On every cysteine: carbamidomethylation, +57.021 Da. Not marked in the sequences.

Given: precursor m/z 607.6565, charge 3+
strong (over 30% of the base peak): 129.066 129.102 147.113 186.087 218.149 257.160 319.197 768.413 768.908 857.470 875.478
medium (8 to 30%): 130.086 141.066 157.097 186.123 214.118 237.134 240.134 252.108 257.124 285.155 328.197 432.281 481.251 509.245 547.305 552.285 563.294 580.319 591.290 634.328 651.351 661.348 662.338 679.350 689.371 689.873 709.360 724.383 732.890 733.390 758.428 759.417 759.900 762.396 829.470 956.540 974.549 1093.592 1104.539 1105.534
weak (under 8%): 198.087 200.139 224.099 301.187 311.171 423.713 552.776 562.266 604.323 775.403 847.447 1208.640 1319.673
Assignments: [(129.066, "b2"), (129.102, "y1-H2O"), (130.086, "y1-NH3"), (147.113, "y1"), (157.097, "internal-GV"), (186.087, "b3"), (200.139, "y2-H2O"), (214.118, "internal-GGV"), (218.149, "y2"), (237.134, "internal-HV"), (257.160, "a4"), (285.155, "b4"), (301.187, "y3-H2O"), (319.197, "y3"), (432.281, "y4"), (547.305, "y5"), (661.348, "y6"), (689.873, "y13++"), (724.383, "y14-H2O++"), (733.390, "y14++"), (759.900, "y15-H2O++"), (762.396, "y7"), (768.908, "y15++"), (857.470, "y8-H2O"), (875.478, "y8"), (956.540, "y9-H2O"), (974.549, "y9"), (1093.592, "y10-H2O")]
First choice: AGGVASGLN(-nh3)HVLTNDLTAK
Confidence in the match: leaning
Precursor neutral mass: 1819.948 Da

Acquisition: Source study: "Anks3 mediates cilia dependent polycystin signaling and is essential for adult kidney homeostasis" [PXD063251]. The analysed material came from Mus musculus. Anti-Anks3 immunoprecipitation with Protein G magnetic beads; SDS-PAGE, 75 kDa band excised, in-gel reduction, alkylation and trypsin digestion; nanoACQUITY C18 nanoLC, Orbitrap HCD MS/MS, label-free quantitation, triplicate injections. Cleaved with trypsin. Run on Q Exactive Plus.